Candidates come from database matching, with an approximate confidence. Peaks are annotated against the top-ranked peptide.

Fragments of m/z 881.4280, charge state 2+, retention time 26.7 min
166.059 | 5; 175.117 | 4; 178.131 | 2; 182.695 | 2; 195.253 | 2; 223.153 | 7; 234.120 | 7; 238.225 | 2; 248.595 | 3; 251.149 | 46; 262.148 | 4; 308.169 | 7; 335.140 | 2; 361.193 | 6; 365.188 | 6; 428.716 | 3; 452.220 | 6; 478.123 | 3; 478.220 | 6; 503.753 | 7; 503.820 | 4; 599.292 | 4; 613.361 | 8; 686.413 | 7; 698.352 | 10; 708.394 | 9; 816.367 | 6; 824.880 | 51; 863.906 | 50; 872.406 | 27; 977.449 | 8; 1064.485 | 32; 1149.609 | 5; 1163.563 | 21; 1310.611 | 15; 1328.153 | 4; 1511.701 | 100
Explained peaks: y1 175.117; a2 223.153; b2 251.149; y2 262.148; b3 308.169; b4 365.188; b5 452.220; y4 478.220; b6 599.292; b7 698.352; y16-NH3 2+ 816.367; y16 2+ 824.880; y8-H2O 872.406; y9 977.449; y10 1064.485; y11 1163.563; y12 1310.611; y15 1511.701
Interpretation: LHGGSFVSSGQNLSESR
Estimated probability: 0.99
Could also be: none in contention
PTMs: none | Formula: C73H116N24O27 | Theoretical neutral mass: 1760.8442 Da | Precursor mass error: -1.5 ppm | Backbone bonds with an ion: 11 of 16 | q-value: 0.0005 | Order taken from the database: S9-L13, S14-E15

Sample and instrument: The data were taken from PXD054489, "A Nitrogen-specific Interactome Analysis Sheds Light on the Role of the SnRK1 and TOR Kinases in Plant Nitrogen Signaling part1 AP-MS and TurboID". The sample under study is from Arabidopsis thaliana. Experimental condition: strain: PSB-D cell culture; material: cell suspension culture cells. The proteins had been digested by trypsin. Mass spectrometer used: Q Exactive.